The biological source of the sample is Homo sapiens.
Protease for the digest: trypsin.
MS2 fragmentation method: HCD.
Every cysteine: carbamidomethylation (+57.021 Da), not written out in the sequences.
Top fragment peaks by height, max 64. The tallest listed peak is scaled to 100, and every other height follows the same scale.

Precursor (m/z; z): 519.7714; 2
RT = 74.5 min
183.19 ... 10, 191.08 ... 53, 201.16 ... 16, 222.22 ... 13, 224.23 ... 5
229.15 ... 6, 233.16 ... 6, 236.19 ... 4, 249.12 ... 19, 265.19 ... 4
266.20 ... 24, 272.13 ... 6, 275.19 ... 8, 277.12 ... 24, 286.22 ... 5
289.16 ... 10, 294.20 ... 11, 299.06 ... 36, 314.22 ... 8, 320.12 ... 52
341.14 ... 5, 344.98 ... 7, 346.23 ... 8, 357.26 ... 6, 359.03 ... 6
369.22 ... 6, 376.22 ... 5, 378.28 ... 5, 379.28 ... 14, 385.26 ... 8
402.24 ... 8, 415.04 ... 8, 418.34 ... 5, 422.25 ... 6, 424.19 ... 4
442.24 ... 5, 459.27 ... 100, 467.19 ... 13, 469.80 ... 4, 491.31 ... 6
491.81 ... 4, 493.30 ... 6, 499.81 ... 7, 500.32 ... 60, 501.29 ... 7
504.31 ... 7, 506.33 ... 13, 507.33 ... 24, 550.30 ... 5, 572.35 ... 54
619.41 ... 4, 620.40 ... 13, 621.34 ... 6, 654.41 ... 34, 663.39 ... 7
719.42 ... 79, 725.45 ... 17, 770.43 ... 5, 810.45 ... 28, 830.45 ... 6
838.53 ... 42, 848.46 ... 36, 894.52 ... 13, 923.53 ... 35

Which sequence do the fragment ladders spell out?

The precursor m/z of 519.7714 at charge 2+ translates to a neutral mass of 1037.528 Da.

y ladder, starting at 19.018 for water plus a proton, read from the C-terminus:
y2 289.16: +270.14 = a gap (could be N + R, in either order)
y3 402.24: +113.08 = L/I
y4 459.27: +57.03 = G
y5 572.35: +113.08 = L/I
y6 719.42: +147.07 = F
y7 848.46: +129.04 = E
Step from the last y ion to MH+: 190.08 = F with the terminal +43.01

b series, reading in from the N-terminus, initial value a proton (1.007):
b1 191.08: +190.07 = F with the terminal +43.01
b2 320.12: +129.04 = E
b3 467.19: +147.07 = F

Together the steps give (carb)-FEFLGL(270.14 Da), with each open stretch written as its mass. L is written for L/I.

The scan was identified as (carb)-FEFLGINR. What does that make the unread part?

270.14 = NR (calculated 270.144)
The peptide's calculated mass is 1037.529 Da.

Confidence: very high
Fragment annotation: 459.27 y(4), 719.42 y(6), 572.35 y(5), 191.08 b(1), 320.12 b(2), 848.46 y(7), 467.19 b(3), 289.16 y(2), 402.24 y(3), 272.13 y(2)-NH3, 830.45 y(7)-H2O, 442.24 y(4)-NH3